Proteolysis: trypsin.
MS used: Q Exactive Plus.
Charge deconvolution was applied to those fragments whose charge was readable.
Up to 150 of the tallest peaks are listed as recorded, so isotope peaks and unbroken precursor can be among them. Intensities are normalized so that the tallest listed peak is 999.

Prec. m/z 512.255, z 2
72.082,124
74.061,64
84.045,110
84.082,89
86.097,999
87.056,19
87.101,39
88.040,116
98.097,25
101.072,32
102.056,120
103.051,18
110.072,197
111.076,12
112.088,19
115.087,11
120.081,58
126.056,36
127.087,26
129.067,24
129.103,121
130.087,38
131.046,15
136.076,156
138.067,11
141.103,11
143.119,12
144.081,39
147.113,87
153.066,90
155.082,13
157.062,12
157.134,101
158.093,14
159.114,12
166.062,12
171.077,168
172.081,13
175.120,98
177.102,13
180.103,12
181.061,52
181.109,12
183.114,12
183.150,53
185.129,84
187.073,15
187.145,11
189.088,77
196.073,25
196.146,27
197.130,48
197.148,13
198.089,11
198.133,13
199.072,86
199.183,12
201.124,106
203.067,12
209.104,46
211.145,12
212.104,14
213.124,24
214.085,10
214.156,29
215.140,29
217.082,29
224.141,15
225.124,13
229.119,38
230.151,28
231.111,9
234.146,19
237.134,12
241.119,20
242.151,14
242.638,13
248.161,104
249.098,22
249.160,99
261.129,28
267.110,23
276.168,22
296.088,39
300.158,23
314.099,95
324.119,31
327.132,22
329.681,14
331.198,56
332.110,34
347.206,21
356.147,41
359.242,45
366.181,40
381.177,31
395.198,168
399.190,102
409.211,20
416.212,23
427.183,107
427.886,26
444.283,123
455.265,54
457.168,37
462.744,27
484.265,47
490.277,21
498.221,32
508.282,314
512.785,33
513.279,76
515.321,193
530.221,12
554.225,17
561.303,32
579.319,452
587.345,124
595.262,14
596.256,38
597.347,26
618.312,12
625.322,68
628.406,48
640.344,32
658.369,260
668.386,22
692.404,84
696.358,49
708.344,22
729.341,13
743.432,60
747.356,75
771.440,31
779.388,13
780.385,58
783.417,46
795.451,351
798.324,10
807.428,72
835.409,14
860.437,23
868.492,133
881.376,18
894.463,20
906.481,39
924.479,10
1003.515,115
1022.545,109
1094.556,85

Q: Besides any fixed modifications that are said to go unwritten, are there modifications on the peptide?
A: Yes, this peptide carries oxidation on M7.

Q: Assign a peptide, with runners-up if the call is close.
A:
1. ESDLALM[Oxidation]TK | very high

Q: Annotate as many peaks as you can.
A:
m/z 147.113: y1
m/z 248.161: y2
m/z 395.198: y3
m/z 508.282: y4
m/z 579.319: y5
m/z 692.404: y6
m/z 807.428: y7
m/z 894.463: y8
m/z 217.082: b2
m/z 332.110: b3
m/z 129.103: y1-18
m/z 130.087: y1-17
m/z 230.151: y2-18
m/z 331.198: y3-64
m/z 444.283: y4-64
m/z 515.321: y5-64
m/z 561.303: y5-18
m/z 628.406: y6-64
m/z 743.432: y7-64
m/z 199.072: b2-18
m/z 314.099: b3-18
m/z 427.183: b4-18
m/z 498.221: b5-18
m/z 102.056: a1
m/z 189.088: a2
m/z 300.158: int(DLA)
m/z 74.061: immonium T
m/z 84.045: immonium E-18
m/z 84.082: immonium K-17
m/z 86.097: immonium L/I
m/z 88.040: immonium D
m/z 87.101: immonium L/I iso1